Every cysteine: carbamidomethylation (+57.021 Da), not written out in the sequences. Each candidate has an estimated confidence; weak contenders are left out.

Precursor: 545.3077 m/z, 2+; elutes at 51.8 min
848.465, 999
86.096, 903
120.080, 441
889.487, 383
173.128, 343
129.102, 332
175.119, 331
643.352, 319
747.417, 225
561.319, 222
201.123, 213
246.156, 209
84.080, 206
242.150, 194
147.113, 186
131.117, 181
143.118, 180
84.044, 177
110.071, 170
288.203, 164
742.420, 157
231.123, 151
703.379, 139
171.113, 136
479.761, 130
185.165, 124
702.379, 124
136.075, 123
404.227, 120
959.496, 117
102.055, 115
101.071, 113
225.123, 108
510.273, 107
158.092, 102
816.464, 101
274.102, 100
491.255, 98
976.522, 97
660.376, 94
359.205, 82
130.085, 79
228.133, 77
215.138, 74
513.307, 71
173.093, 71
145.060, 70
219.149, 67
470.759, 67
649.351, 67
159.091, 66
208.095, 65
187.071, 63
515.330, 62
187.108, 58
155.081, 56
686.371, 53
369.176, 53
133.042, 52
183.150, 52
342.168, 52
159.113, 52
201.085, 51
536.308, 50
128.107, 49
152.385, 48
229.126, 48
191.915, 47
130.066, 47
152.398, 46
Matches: {"LQTSVCLIR": 0.99}
PTMs: only the fixed ones
Calculated monoisotopic mass: 1088.6012 Da
Precursor error: -0.3 ppm
Explained intensity: 41%
Bonds covered: 6 of 8
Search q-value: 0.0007
Protein match: Signal recognition particle 14 kDa protein (TGME49_256050, A0A125YZB6)
Location: 57-65
Protein's organism: Toxoplasma gondii
Observed mass: 1088.601 Da
Explained peaks: imm(Q-NH3) = 84.044, imm(L/I) = 86.096, imm(Q) = 101.071, imm(C(cam)) = 133.042, y(1)-NH3 = 158.092, y(1) = 175.119, b(2)-NH3 = 225.123, b(2) = 242.150, y(2) = 288.203, y(8)-H2O(2+) = 479.761, p-H2O(2+) = 536.308, y(4) = 561.319, y(5)-NH3 = 643.352, y(6) = 747.417, y(7) = 848.465, y(8)-NH3 = 959.496, y(8) = 976.522

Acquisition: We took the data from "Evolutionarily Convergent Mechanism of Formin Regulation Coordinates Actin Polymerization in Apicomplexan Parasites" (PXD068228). Sample: Toxoplasma gondii ME49. Sample conditions: strain: ME49; extract: in-gel tryptic digest. enzyme=trypsin. The spectra were recorded on Orbitrap Eclipse.